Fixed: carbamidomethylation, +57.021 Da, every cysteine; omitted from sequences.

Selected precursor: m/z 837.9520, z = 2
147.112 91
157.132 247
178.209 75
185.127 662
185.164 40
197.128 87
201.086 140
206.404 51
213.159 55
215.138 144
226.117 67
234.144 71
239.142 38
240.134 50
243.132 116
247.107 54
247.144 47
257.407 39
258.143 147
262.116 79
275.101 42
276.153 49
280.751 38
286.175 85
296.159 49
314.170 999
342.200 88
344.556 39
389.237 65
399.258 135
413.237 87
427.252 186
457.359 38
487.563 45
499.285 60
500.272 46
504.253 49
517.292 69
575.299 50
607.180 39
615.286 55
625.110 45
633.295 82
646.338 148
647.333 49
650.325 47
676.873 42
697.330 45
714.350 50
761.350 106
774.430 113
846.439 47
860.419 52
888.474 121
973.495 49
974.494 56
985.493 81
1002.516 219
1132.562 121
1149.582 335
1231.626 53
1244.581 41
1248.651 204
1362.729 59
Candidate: LAEIVFNNKEQLEK, 99%
PTMs: none | Calculated mass: 1673.8988 Da | Matched intensity: 76% | Bonds covered: 12 of 13 | From protein: Dephospho-CoA kinase (coaE, A5FE89) | Protein's organism: Flavobacterium johnsoniae
Interpreted peaks: 147.112 y1, 276.153 y2, 389.237 y3, 517.292 y4, 646.338 y5, 774.430 y6, 888.474 y7, 1002.516 y8, 1149.582 y9, 575.299 y9++, 1248.651 y10, 185.127 b2, 314.170 b3, 427.252 b4, 258.143 y2-H2O, 499.285 y4-H2O, 500.272 y4-NH3, 985.493 y8-NH3, 1132.562 y9-NH3, 1231.626 y10-NH3, 296.159 b3-H2O, 157.132 a2, 286.175 a3, 399.258 a4, 185.164 internal IV-CO, 201.086 internal AE, 213.159 internal IV, 215.138 internal EI-CO, 243.132 internal EI, 247.144 internal VF, 262.116 internal FN, 342.200 internal EIV, 413.237 internal AEIV, 504.253 internal FNNK

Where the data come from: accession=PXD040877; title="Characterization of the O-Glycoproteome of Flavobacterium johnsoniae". Sampled organism(s): Flavobacterium johnsoniae UW101. Conditions of this sample: strain: UW101; material: soluble fraction; extract: SDS-PAGE gel bands, trypsin digest. Proteolytic enzyme: trypsin. Acquired on Orbitrap Fusion Lumos.